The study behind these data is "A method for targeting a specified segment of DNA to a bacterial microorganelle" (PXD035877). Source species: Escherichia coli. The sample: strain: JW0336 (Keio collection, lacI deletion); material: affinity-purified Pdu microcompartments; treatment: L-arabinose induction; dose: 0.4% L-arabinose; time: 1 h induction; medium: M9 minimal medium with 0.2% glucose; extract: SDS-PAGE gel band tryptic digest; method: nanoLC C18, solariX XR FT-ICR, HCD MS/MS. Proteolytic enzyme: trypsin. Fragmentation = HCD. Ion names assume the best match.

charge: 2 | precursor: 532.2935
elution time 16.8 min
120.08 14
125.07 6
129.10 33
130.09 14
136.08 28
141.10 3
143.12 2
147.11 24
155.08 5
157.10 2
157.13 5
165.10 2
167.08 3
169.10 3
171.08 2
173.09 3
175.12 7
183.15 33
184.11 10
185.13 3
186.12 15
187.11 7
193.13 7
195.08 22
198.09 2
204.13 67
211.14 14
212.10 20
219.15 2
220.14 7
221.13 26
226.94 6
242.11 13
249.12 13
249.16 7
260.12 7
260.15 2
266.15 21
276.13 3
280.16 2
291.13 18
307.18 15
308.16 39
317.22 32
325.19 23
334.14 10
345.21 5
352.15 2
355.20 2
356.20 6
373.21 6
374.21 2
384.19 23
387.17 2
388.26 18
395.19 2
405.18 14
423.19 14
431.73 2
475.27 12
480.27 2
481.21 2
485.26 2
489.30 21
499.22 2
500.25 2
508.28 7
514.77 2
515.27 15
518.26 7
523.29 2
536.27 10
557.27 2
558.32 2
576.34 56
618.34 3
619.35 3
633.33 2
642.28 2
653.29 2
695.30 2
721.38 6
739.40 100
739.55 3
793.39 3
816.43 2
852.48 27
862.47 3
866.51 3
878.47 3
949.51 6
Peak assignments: y1 +K at 147.11; y2 +G at 204.13; y3 +I at 317.22; y4 +A at 388.26; y5 +T at 489.30; y6 +S at 576.34; y7 +Y at 739.40; y8 +L at 852.48; y9 2+ +P at 475.27; b2 +NP at 212.10; b3 +L at 325.19; y1-H2O at 129.10; y1-NH3 at 130.09; y2-H2O at 186.12; y2-NH3 at 187.11; y6-H2O at 558.32; y7-H2O at 721.38; b2-NH3 at 195.08; b3-H2O at 307.18; b3-NH3 at 308.16; b5-H2O at 557.27; a2 at 184.11; parent-H2O 2+ at 523.29; int TA-H2O at 155.08; int AI-CO at 157.13; int TA at 173.09; int PL-CO at 183.15; int AI at 185.13; int PL at 211.14; int STA-H2O at 242.11; int STA at 260.12; int YST-H2O at 334.14; int YST at 352.15; int STAI at 373.21; int PLY at 374.21; int YSTA at 423.19; int PLYSTA at 633.33; imm(Y) at 136.08
Best candidate: NPLYSTAIGK - almost certain
Molecular formula: C48H78N12O15; Calculated monoisotopic mass: 1062.5710 Da; Explained intensity: 70%; Cleavages seen: 9 of 9; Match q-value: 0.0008; Protein: HTH-type transcriptional regulator KdgR (kdgR, P76268); Protein positions: 140-149; Protein's organism: Escherichia coli; Measured neutral mass: 1062.572 Da; Stretches of unproven order: none